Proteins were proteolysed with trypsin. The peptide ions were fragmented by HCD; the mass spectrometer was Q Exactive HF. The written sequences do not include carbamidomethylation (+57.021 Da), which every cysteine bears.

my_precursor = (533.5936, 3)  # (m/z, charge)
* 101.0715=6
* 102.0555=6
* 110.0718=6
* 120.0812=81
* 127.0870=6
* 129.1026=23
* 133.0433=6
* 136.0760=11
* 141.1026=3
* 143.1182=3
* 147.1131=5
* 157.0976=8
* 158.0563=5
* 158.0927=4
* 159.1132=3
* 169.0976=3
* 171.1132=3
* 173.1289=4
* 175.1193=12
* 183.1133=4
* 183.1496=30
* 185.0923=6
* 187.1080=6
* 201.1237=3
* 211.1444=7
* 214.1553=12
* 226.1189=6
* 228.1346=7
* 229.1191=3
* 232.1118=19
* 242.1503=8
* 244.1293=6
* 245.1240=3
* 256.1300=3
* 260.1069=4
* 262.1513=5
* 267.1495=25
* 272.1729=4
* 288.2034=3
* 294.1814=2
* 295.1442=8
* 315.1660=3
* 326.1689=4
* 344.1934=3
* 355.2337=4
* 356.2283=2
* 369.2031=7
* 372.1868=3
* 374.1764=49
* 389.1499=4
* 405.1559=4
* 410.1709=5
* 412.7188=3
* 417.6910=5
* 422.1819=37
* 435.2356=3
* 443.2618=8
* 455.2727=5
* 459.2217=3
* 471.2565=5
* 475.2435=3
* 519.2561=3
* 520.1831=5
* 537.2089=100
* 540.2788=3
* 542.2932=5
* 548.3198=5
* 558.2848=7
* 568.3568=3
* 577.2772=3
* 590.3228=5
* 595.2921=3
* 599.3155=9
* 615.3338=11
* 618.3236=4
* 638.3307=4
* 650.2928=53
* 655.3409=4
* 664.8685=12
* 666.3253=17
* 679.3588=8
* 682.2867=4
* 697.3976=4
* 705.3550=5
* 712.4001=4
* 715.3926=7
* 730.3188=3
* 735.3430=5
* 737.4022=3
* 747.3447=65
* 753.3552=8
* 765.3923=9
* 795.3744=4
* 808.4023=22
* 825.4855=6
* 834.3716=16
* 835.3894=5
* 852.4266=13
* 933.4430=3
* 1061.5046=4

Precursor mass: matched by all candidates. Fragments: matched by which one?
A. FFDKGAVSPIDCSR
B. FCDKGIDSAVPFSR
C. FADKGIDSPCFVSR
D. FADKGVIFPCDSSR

The answer is FFDKGAVSPIDCSR, option A. Matched b and y ion counts: 18 for A, 2 for B, 3 for C and 4 for D.

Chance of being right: 0.99
Ions assigned: 175.1193 = y1; 262.1513 = y2; 422.1819 = y3; 537.2089 = y4; 650.2928 = y5; 747.3447 = y6; 374.1764 = y6++; 834.3716 = y7; 417.6910 = y7++; 933.4430 = y8; 1061.5046 = y10; 295.1442 = b2; 410.1709 = b3; 595.2921 = b5; 666.3253 = b6; 765.3923 = b7; 852.4266 = b8; 475.2435 = b9++; 158.0927 = y1-NH3; 245.1240 = y2-NH3; 405.1559 = y3-NH3; 520.1831 = y4-NH3; 730.3188 = y6-NH3; 577.2772 = b5-H2O; 267.1495 = a2; 638.3307 = a6; 737.4022 = a7; 143.1182 = internal-AV-CO; 157.0976 = internal-SP-CO; 159.1132 = internal-VS-CO; 169.0976 = internal-VS-H2O; 171.1132 = internal-AV; 183.1496 = internal-PI-CO; 185.0923 = internal-SP; 187.1080 = internal-VS; 201.1237 = internal-ID-CO; 211.1444 = internal-PI; 228.1346 = internal-GAV; 229.1191 = internal-ID; 244.1293 = internal-DK; 315.1660 = internal-GAVS; 326.1689 = internal-PID; 356.2283 = internal-KGAV; 372.1868 = internal-DKGA; 389.1499 = internal-IDC; 120.0812 = immonium F; 133.0433 = immonium C(cam)